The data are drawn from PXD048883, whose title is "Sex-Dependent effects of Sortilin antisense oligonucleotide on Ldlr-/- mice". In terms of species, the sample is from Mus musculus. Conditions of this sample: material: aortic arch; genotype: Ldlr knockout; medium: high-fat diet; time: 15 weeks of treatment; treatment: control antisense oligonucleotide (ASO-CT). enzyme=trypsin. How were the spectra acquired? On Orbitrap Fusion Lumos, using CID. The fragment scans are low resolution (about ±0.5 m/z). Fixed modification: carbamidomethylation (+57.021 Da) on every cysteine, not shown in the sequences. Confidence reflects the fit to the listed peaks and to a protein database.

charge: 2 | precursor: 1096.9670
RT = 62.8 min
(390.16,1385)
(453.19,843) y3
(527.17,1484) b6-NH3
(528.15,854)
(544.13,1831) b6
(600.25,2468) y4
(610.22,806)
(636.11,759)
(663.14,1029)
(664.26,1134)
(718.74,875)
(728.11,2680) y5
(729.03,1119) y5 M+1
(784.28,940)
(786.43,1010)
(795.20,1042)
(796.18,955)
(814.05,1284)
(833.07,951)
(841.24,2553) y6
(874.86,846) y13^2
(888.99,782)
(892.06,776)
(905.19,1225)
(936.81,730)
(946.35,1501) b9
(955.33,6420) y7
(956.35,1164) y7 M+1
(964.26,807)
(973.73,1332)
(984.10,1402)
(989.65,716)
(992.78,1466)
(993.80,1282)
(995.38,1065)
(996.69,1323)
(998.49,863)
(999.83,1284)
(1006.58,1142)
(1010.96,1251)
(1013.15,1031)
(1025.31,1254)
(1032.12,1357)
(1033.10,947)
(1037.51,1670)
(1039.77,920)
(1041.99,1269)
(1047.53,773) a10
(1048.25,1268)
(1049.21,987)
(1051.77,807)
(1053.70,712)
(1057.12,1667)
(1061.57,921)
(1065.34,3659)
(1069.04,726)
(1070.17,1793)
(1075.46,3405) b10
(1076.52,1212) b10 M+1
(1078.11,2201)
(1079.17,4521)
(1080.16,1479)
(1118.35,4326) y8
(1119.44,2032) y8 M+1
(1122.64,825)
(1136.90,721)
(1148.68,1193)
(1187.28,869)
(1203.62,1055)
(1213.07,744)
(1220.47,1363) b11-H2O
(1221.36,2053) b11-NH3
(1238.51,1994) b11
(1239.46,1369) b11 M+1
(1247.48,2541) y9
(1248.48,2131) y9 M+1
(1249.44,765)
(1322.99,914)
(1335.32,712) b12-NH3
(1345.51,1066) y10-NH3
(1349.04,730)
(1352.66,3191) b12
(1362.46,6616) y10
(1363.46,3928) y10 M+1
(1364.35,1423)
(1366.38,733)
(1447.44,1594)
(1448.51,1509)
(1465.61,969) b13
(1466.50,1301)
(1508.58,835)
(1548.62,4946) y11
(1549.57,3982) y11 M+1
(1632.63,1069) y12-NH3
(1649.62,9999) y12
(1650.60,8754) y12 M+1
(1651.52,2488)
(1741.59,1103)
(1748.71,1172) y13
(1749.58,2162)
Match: NSDGAVTWDEYNIQM(ox)YDR (99%)
Mods: oxidation on M15 | Formula: C93H133N25O35S | Mass error: +3.5 ppm | Share of listed intensity explained: 53% | Cleavages seen: 11 of 17 | Source protein: Reticulocalbin-2 (Rcn2, Q8BP92) | Protein positions: 115-132 | Protein's organism: Mus musculus | Observed mass: 2191.919 Da